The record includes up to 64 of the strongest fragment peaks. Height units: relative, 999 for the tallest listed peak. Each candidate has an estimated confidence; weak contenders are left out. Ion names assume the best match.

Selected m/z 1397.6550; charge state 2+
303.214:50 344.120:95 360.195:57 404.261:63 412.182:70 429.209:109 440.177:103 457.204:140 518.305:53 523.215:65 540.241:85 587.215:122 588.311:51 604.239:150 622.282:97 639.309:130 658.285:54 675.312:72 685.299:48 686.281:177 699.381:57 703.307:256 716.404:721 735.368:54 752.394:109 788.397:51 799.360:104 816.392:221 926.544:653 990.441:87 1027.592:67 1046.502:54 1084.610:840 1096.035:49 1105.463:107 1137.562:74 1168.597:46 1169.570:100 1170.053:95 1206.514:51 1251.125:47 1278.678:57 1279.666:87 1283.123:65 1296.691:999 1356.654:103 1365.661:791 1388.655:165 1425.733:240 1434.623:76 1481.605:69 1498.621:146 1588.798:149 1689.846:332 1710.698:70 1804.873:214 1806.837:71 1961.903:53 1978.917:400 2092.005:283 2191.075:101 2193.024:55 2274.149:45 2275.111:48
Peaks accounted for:
y2 +RK: 303.214
y3 +T: 404.261
y4 +N: 518.305
y6 +PT: 716.404
y8 +PL: 926.544
y9 +T: 1027.592
y10 +G: 1084.610
y12 +PD: 1296.691
y13 +E: 1425.733
y14 +Y: 1588.798
y15 +T: 1689.846
y16 +D: 1804.873
y17 +C[Propionamide]: 1978.917
y18 +L: 2092.005
y18²⁺: 1046.502
y19 +V: 2191.075
y19²⁺: 1096.035
y22²⁺ +NIM[Oxidation]: 1283.123
b4: 344.120
b5 +I: 457.204
b6 +M[Oxidation]: 604.239
b7 +V: 703.307
b8 +L: 816.392
b9 +C[Propionamide]: 990.441
b10 +D: 1105.463
b11 +T: 1206.514
b13 +YE: 1498.621
b15 +PD: 1710.698
y6-NH3: 699.381
y12-H2O: 1278.678
y12-NH3: 1279.666
y17-NH3: 1961.903
y22-CH4SO²⁺: 1251.125
b5-NH3: 440.177
b6-CH4SO: 540.241
b6-NH3: 587.215
b7-CH4SO: 639.309
b7-H2O: 685.299
b7-NH3: 686.281
b8-CH4SO: 752.394
b8-NH3: 799.360
b13-CH4SO: 1434.623
b13-NH3: 1481.605
a5: 429.209
a7: 675.312
a8: 788.397
parent-CH4SO²⁺: 1365.661
parent-H2O²⁺: 1388.655
int(IM[Oxidation]V): 360.195
Likeliest peptide: GGDNIM[Oxidation]VLC[Propionamide]DTYEPDGTPLPTNTRK
Probability correct: 90%
Alternatives: none
Calculated mass: 2793.2949 Da
Precursor mass error: +0.2 ppm
Intensity explained: 90%
Backbone bonds with an ion: 18 of 24
Taxon: Ectocarpus siliculosus
Residues the ladder does not order: G1-D3, P14-D15, P18-L19, P20-T21, R24-K25

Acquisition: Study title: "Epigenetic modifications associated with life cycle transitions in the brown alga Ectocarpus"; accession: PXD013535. This one is from Ectocarpus siliculosus. Sample conditions: strain: Ec32; material: histones from isolated nuclei; extract: acid-extracted histones, SDS-PAGE gel band, protease digest. Proteolysis was carried out with trypsin. Fragmentation by HCD; spectra measured on Q Exactive HF-X.